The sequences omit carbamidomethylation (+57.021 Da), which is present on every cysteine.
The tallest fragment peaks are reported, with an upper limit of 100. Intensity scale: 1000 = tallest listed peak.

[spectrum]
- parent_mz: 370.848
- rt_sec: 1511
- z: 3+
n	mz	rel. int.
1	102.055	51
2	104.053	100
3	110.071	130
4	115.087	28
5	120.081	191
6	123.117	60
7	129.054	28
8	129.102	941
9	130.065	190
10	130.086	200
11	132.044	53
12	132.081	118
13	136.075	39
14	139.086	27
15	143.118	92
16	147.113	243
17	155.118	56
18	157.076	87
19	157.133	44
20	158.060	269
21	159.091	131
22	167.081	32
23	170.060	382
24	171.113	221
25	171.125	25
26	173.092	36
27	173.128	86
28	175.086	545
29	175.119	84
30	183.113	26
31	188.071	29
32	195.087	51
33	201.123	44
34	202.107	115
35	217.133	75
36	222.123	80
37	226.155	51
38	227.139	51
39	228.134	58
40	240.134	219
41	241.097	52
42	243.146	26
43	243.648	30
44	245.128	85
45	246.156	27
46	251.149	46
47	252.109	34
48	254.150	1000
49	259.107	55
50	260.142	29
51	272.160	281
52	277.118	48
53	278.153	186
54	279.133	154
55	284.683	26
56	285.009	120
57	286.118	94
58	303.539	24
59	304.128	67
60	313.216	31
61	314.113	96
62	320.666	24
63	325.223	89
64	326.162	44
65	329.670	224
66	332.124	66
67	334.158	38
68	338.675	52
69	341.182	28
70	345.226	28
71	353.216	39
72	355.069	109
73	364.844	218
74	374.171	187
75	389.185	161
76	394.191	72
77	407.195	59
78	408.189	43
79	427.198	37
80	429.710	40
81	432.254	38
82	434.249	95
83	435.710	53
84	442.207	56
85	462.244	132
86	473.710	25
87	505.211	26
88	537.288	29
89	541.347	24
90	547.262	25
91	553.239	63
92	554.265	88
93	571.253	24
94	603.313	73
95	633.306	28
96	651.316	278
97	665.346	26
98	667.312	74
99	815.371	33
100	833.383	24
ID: W[+15.9949]EKPFEMK (tentative)
Measured neutral mass: 1109.522 Da
Fragment assignments:
mz,ion
102.055,Imm-E
104.053,Imm-M
120.081,Imm-F
129.102,y1-H2O
130.086,y1-NH3
147.113,y1
159.091,Imm-W
175.086,a1
260.142,y2-H2O
278.153,y2
304.128,a2
314.113,b2-H2O
326.162,y5^2+
332.124,b2
364.844,prec-H2O^3+
374.171,internal PFE
389.185,y3-H2O
407.195,y3
408.189,b6-H2O^2+
442.207,b3-H2O
473.710,b7-H2O^2+
505.211,internal PFEM
554.265,y4
633.306,y5-H2O
651.316,y5
815.371,b6-H2O
833.383,b6

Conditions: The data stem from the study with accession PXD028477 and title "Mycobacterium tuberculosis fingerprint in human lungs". The study's record names Homo sapiens and Mycobacterium tuberculosis H37Rv. Experimental condition: material: exhaled breath condensate; extract: total protein, trypsin digest. Digestion of the proteins employed trypsin. Instrument of acquisition: Q Exactive HF-X.